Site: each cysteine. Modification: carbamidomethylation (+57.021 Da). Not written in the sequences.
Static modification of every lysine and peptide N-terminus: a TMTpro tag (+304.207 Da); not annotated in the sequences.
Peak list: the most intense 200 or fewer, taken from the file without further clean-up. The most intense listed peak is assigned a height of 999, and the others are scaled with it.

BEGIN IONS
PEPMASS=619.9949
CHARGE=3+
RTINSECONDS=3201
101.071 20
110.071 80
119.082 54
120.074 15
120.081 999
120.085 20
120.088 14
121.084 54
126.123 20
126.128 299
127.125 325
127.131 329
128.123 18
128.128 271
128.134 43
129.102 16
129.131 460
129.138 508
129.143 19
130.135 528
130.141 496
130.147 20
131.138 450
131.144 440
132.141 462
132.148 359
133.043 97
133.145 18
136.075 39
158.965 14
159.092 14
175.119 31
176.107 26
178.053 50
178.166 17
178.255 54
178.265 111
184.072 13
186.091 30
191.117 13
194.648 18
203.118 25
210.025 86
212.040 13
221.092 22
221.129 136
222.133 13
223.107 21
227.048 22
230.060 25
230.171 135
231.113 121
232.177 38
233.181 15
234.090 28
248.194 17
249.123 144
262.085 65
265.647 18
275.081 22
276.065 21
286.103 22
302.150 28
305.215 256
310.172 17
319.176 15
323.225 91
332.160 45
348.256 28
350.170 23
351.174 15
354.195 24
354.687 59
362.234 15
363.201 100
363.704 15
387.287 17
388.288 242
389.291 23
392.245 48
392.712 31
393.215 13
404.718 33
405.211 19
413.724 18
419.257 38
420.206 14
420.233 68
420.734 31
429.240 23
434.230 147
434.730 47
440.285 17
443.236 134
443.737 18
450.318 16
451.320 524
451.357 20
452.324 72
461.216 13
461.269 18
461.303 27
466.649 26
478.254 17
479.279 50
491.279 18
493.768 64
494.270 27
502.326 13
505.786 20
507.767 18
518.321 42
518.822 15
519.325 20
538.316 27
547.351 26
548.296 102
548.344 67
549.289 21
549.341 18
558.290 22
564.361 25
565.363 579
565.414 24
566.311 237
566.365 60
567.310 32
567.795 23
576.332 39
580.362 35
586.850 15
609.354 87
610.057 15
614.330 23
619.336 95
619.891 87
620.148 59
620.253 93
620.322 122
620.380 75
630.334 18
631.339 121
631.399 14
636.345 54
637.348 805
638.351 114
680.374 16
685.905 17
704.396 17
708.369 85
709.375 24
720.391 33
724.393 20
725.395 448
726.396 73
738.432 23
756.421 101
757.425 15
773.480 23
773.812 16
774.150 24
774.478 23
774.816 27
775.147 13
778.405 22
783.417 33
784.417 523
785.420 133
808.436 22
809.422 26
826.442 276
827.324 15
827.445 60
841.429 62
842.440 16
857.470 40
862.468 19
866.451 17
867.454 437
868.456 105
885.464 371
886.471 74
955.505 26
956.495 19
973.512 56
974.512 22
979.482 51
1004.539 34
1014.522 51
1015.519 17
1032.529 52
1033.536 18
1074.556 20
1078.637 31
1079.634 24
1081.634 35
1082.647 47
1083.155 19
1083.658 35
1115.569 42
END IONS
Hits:
1) SSSAFTFTCNK (near certain)
Modified residues: only the fixed ones; Calculated mass: 1856.9588 Da; Intensity explained: 75%; Cleavages seen: 10 of 10; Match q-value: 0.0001; Protein match: F-box only protein 40 (Fbxo40, P62932); Taxon: Mus musculus; Measured neutral mass: 1856.963 Da
Fragment annotation:
mz,ion
120.08,Imm-F
121.08,Imm-F+i
126.12,tag reporter
126.13,tag reporter
127.13,tag reporter
127.13,tag reporter
128.12,tag reporter
128.13,tag reporter
128.13,tag reporter
129.13,tag reporter
129.14,tag reporter
129.14,tag reporter
130.14,tag reporter
130.14,tag reporter
130.15,tag reporter
131.14,tag reporter
131.14,tag reporter
132.14,tag reporter
132.15,tag reporter
133.04,Imm-C(cam)
133.15,tag reporter
221.13,int. FT-CO
222.13,int. FT-CO+i
231.11,int. FT-H2O
234.09,int. TC-CO
249.12,int. FT
262.09,int. TC
275.08,int. CN
305.22,tag ion
332.16,int. TFT-H2O
350.17,int. TFT
354.69,y3-NH3(2+)
363.20,y3(2+)
363.70,y3(2+)+i
392.25,b1
404.72,y4-H2O(2+)
405.21,y4-NH3(2+)
413.72,y4(2+)
451.32,y1
452.32,y1+i
461.27,b2-H2O
478.25,y5-H2O(2+)
479.28,b2
538.32,a3
547.35,y2-H2O
548.30,b3-H2O
565.36,y2
566.31,b3
566.37,y2+i
567.31,b3+i
609.35,a4
637.35,b4
638.35,b4+i
708.37,y3-NH3
709.38,y3-NH3+i
725.40,y3
726.40,y3+i
756.42,a5
757.43,a5+i
784.42,b5
785.42,b5+i
808.44,y4-H2O
809.42,y4-NH3
826.44,y4
827.45,y4+i
857.47,a6
867.45,b6-H2O
868.46,b6-H2O+i
885.46,b6
886.47,b6+i
955.51,y5-H2O
973.51,y5
974.51,y5+i
1004.54,a7
1014.52,b7-H2O
1015.52,b7-H2O+i
1032.53,b7
1033.54,b7+i
1074.56,y6
1115.57,b8-H2O

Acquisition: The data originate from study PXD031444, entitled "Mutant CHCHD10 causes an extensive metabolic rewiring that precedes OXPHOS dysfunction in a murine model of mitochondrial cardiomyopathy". Species: Mus musculus. Recorded for this sample: material: heart. enzyme=trypsin. Instrument: Orbitrap Fusion Lumos; fragmentation: HCD.